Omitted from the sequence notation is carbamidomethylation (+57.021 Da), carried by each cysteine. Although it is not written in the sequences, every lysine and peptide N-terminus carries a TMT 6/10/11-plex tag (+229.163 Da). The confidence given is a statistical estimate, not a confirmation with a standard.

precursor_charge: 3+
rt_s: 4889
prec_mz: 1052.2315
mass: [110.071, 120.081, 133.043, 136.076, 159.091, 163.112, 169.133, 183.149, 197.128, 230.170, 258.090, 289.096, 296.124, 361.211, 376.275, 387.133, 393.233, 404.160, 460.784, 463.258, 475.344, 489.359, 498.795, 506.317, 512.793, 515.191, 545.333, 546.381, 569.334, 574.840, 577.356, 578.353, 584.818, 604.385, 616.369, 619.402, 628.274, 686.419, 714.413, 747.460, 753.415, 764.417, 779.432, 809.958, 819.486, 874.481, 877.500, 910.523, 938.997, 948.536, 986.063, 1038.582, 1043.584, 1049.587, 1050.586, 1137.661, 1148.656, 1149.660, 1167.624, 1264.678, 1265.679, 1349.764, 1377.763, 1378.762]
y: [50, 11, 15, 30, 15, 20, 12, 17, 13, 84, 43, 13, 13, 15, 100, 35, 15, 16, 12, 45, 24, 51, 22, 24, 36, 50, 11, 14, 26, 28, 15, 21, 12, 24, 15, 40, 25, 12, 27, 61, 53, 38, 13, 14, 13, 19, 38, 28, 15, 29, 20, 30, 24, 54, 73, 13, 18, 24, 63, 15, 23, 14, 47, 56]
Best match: AFKDIDIEDLEELDPDFIMAK
Conf.: 90%
Modified residues: only the fixed ones | Formula: C135[13C]12H231N26[15N]3O44S | Error: -1.2 ppm | Backbone bonds with an ion: 9 of 20 | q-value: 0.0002 | Protein match: Eukaryotic translation initiation factor 3 subunit A (Eif3a, P23116) | Position in protein: 652-672 | Taxon: Mus musculus | Residues whose order the peaks leave open: A1-D4, I5-D6, I7-D9, L13-D14, P15-I18, M19-A20
Peak identities: 120.081 [imm. F], 230.170 [tag ion], 376.275 [y1], 460.784 [b4++], 574.840 [b6++], 578.353 [y3], 753.415 [b9++], 809.958 [b10++], 874.481 [b11++], 938.997 [b12++], 1050.586 [y7]

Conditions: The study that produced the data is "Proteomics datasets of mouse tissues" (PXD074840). The sample analysed here came from Mus musculus. Recorded for this sample: strain: C57BL/6N; sex: male and female mixed in TMT set. The proteins had been digested by trypsin. Spectra were recorded on Orbitrap Exploris 240 using HCD fragmentation.